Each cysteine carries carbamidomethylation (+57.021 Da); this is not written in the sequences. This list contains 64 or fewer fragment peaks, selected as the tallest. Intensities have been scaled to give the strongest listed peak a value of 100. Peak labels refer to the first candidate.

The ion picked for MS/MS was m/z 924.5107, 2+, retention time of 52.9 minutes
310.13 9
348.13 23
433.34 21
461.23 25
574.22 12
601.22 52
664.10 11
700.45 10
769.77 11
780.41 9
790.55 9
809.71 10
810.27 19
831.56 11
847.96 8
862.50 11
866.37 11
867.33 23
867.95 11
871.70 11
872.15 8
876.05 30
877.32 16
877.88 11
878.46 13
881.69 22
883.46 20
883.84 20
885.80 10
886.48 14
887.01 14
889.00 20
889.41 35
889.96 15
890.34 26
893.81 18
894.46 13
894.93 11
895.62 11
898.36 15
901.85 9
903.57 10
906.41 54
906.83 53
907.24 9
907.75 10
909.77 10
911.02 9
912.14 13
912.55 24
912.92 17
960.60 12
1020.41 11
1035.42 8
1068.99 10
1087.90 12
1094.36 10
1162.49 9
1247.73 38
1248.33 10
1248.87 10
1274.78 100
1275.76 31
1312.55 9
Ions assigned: 601.22 -> y5 | 700.45 -> y6 +V | 1274.78 -> y11 | 348.13 -> b3 +(-17.03)-QHV | 461.23 -> b4 +I | 574.22 -> b5 +I | 1247.73 -> b11 | 433.34 -> a4 | 894.46 -> a8 | 1275.76 -> y11 iso1
Rank 1: (-17.03)-QHVIIPNHILVPEAER
Assignment confidence: probable, 90%
Other candidates: none
Formula: C84H134N24O23
Calculated monoisotopic mass: 1847.0054 Da
Error: +0.8 ppm
Matched intensity: 29%
Cleavages seen: 5 of 15
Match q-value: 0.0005
Observed mass: 1847.007 Da

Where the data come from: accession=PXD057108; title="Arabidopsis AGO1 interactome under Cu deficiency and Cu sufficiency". organism=Arabidopsis thaliana. The sample: strain: Col-0; material: seedlings; time: 12 days growth; extract: Strep-Tactin affinity purification of TST-AGO1 complexes. Proteins were subjected to digestion with trypsin. Mass spectrometer Orbitrap Fusion, fragmentation CID. Fragment tolerance: 0.5 m/z.